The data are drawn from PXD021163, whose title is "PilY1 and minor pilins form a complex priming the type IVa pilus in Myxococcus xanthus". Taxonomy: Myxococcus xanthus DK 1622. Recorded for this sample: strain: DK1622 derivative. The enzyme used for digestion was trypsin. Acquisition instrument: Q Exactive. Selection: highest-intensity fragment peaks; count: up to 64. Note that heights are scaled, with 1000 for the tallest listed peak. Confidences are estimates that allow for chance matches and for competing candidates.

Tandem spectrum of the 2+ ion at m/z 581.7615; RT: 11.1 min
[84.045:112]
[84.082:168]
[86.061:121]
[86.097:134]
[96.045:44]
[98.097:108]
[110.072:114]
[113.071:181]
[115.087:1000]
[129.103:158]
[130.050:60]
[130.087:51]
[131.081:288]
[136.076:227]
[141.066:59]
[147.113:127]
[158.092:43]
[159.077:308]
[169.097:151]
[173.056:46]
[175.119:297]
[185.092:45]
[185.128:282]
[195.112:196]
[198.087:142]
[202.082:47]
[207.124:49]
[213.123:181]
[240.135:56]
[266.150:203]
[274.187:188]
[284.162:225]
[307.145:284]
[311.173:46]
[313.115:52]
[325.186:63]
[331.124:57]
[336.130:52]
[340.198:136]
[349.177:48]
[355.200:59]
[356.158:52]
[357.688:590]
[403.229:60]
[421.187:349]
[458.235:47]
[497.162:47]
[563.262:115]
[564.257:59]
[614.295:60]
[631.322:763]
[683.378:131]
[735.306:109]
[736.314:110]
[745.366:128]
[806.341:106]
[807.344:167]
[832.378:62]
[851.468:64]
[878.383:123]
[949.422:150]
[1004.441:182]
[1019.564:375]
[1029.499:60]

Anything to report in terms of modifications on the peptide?
Yes, the following: carbamidomethylation on C10.

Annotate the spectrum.
  147.11 y1 +K
  307.15 y2 +C(cam)
  421.19 y3 +N
  631.32 y5 +PL
  745.37 y6 +N
  1004.44 y9 +GDS
  159.08 b2 +GT
  331.12 b4 +GD
  129.10 y1-H2O
  130.09 y1-NH3
  614.30 y5-NH3
  141.07 b2-H2O
  198.09 b3-H2O
  313.12 b4-H2O
  131.08 a2
  325.19 NPL internal
  84.08 imm. K-NH3
  86.10 imm. L/I

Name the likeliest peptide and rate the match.
GTGDSNPLNC(cam)K (99%)

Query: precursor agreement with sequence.
Computed m/z 581.7615, giving 0.0 ppm error.